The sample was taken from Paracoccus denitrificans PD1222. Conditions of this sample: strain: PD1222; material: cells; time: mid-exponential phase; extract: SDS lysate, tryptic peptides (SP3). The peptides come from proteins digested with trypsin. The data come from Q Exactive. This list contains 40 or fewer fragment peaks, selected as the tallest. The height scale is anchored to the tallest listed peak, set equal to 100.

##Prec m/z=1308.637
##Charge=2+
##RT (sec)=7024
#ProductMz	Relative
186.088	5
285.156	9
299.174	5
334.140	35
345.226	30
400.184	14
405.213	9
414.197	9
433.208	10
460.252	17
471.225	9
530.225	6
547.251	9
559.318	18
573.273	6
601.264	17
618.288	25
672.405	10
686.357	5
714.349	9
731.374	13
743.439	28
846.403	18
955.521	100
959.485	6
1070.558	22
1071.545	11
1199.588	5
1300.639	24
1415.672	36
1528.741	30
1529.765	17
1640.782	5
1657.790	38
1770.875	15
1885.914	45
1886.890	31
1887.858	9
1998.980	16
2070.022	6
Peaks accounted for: 186.09 int NA, 285.16 int VNA, 299.17 int NAI, 334.14 b(3), 345.23 y(3), 400.18 int ADVN, 405.21 a(4), 414.20 int NAID, 433.21 b(4), 460.25 y(4), 530.23 b(5)-NH3, 547.25 b(5), 559.32 y(5), 601.26 b(6)-NH3, 618.29 b(6), 672.41 y(6), 714.35 b(7)-NH3, 731.37 b(7), 743.44 y(7), 846.40 b(8), 955.52 y(9), 959.49 b(9), 1070.56 y(10), 1199.59 y(11), 1300.64 y(12), 1415.67 y(13), 1528.74 y(14), 1640.78 y(15)-NH3, 1657.79 y(15), 1770.88 y(16), 1885.91 y(17), 1998.98 y(18), 2070.02 y(19)
Proposed sequence: FADVNAIDIELDTEDPDAIVDAVR
Assignment confidence: secure, 99%
Monoisotopic mass: 2615.2603 Da
Backbone bonds with an ion: 18 of 23
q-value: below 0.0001
Protein match: Malate dehydrogenase (Oxaloacetate-decarboxylating) (NADP(+)), Phosphate acetyltransferase (Pden_0848, A1B0B6)
Residues: 109-132
Observed mass: 2615.259 Da
Residues whose order the peaks leave open: F1-D3, P16-D17, A22-R24